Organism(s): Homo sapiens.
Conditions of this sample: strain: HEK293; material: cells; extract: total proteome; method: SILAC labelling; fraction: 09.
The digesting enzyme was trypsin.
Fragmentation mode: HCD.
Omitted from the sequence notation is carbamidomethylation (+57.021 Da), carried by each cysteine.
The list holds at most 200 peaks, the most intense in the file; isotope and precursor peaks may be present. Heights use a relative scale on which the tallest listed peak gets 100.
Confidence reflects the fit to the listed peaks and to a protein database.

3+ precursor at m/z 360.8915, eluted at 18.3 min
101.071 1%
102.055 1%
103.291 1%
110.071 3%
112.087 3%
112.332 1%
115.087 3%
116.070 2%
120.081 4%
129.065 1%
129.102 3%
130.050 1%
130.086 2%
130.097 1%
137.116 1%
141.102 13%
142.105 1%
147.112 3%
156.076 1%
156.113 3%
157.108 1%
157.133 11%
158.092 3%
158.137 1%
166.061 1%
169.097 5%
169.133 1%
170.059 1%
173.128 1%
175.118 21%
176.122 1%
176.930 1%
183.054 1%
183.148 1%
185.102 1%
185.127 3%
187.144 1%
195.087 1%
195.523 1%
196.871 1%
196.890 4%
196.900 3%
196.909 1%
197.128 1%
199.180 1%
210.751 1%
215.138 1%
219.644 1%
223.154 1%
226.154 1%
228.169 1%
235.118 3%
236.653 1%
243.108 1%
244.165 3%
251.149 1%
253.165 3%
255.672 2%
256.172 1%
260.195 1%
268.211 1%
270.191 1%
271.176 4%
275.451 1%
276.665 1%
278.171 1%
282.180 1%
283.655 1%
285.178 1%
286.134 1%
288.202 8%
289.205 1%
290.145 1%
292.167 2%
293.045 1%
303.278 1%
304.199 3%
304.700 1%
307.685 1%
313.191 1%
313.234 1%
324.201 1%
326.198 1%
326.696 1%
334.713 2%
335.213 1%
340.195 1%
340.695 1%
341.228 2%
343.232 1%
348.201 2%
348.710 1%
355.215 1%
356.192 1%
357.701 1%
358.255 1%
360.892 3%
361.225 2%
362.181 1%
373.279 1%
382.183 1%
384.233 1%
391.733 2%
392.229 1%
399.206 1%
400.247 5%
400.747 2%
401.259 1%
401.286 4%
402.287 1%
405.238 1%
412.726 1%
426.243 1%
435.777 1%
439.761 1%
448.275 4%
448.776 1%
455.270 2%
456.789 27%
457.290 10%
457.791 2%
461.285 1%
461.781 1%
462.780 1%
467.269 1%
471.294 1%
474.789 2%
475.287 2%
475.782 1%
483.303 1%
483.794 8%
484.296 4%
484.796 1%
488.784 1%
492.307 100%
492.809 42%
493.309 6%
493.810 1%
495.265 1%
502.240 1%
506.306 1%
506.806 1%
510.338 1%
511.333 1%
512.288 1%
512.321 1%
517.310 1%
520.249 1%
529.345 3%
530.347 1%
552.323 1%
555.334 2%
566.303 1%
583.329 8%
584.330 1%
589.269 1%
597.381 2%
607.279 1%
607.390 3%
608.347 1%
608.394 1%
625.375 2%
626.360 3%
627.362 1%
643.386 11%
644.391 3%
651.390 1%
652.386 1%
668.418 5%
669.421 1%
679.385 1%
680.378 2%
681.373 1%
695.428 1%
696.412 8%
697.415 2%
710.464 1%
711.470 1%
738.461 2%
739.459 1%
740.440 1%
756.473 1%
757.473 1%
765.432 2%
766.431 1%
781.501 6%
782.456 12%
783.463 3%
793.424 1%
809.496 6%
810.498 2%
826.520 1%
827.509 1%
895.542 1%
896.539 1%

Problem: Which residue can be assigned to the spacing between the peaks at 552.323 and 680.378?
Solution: They sit 128.055 apart, and that matches glutamine (Q) (residue mass 128.059).

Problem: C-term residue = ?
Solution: The residue is arginine (R).

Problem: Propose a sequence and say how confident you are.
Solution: PAIRNQIIR
Confidence in the match: confident, 99%
Alternatives: none

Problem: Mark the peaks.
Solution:
ion	m/z
Imm-Q	101.071
Imm-R-NH3	112.087
a2	141.102
a2 M+1	142.105
y1-H2O	157.108
internal AI-CO	157.133
y1-NH3	158.092
internal AI-CO M+1	158.137
b2	169.097
y1	175.118
y1 M+1	176.122
internal AI	185.127
b4++	219.644
internal NQ	243.108
y2-H2O	270.191
y2-NH3	271.176
b5++	276.665
b3	282.180
y2	288.202
y2 M+1	289.205
b6++	340.695
internal AIR	341.228
precursor-NH3+++	355.215
internal NQI	356.192
precursor+++	360.892
precursor+++ M+1	361.225
internal IRN	384.233
y6-NH3++	391.733
internal RNQ	399.206
y6++	400.247
y6++ M+1	400.747
y3	401.286
y3 M+1	402.287
y7-NH3++	448.275
y7-NH3++ M+1	448.776
internal AIRN	455.270
y7++	456.789
y7++ M+1	457.290
y7++ M+2	457.791
y8-NH3++	483.794
y8-NH3++ M+1	484.296
y8-NH3++ M+2	484.796
y8++	492.307
y8++ M+1	492.809
y8++ M+2	493.309
y8++ M+3	493.810
y4-H2O	511.333
internal IRNQ	512.288
y4-NH3	512.321
y4	529.345
y4 M+1	530.347
b5	552.323
y5-NH3	626.360
y5-NH3 M+1	627.362
y5	643.386
y5 M+1	644.391
a6	652.386
b6	680.378
y6-NH3	782.456
y6-NH3 M+1	783.463
y7-NH3	895.542
y7-NH3 M+1	896.539